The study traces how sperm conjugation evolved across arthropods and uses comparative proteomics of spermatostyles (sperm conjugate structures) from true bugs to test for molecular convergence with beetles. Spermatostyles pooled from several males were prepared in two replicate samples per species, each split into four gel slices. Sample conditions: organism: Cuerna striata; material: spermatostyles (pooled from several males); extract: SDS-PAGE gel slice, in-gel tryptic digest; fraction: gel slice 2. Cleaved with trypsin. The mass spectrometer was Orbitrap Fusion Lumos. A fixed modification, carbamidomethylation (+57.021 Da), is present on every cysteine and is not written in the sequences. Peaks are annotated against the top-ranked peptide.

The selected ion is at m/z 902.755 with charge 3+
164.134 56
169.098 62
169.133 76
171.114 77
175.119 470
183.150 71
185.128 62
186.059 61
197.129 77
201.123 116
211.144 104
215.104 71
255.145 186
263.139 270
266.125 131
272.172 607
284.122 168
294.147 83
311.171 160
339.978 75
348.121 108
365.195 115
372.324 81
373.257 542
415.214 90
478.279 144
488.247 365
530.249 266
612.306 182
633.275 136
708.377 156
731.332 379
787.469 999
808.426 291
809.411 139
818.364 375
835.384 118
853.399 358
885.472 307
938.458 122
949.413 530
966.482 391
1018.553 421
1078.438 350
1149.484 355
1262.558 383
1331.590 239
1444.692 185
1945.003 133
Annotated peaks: 175.119 y1; 272.172 y2; 488.247 y4; 731.332 y7; 818.364 y8; 949.413 y9; 1078.438 y10; 1149.484 y11; 1262.558 y12; 266.125 b3; 365.195 b4; 478.279 b5; 853.399 b9; 966.482 b10; 1444.692 b14; 255.145 y2-NH3; 835.384 b9-H2O; 171.114 internal-GL; 185.128 internal-LA; 348.121 internal-EMS
Top candidate: AGHVLTCGGLYSDILAEMSGADSEPR
Confidence in the match: almost certain
Lower-ranked matches: none found
Explained intensity: 51%
Bonds covered: 14 of 25
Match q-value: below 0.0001
Source protein: L-2-hydroxyglutarate dehydrogenase, mitochondrial (g.32141, A0A1B6GLC0)
Order not shown by the fragments: A1-H3, T6-G9, Y11-I14, G20-D22, S23-E24